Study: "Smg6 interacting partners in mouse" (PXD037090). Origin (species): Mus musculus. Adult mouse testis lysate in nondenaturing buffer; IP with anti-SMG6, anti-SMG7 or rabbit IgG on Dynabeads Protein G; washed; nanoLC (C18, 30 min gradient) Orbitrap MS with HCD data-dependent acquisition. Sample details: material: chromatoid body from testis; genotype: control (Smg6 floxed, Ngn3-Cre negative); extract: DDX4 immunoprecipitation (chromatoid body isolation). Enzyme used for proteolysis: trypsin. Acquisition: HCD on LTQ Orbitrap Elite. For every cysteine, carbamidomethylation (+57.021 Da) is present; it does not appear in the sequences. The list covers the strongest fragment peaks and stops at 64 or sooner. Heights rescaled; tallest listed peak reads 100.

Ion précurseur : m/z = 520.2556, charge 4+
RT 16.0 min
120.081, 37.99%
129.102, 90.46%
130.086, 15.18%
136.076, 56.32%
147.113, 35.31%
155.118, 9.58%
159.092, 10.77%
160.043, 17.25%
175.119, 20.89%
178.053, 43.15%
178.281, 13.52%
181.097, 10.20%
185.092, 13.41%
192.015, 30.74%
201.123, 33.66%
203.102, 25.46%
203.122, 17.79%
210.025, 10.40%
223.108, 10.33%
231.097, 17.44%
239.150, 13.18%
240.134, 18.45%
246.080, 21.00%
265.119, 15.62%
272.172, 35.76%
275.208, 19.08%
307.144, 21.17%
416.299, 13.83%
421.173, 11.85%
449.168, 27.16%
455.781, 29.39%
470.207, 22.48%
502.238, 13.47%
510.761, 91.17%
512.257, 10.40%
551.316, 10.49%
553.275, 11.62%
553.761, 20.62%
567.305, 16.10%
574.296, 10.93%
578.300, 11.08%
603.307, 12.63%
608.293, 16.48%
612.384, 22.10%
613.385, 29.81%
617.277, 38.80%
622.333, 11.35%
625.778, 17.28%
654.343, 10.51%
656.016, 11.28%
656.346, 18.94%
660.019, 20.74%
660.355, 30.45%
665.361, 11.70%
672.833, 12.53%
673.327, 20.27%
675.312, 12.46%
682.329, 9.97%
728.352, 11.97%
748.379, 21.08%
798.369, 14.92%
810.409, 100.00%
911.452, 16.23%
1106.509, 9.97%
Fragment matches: 147.113 is y1 +K, 307.144 is y2 +C, 470.207 is y3 +Y, 617.277 is y4 +F, 728.352 is y11++, 129.102 is y1-H2O, 130.086 is y1-NH3, 239.150 is b2-H2O, 240.134 is b2-NH3, 120.081 is b2-H2O++, 672.833 is b12-H2O++, 673.327 is b12-NH3++, 136.076 is immonium Y
Match: QKPPGDLRPDEEVFYCK (90%)
Mods: only the fixed ones
Elemental formula: C92H140N24O29S
Theoretical neutral mass: 2076.9939 Da
Cleavages seen: 5 of 16
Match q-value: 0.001
Protein: Bromodomain adjacent to zinc finger domain protein 1A (Baz1a, O88379)
Location: 12-28
Protein's organism: Mus musculus
Measured neutral mass: 2076.993 Da
Order not fixed by the main ion series: Q1-D6, L7-V13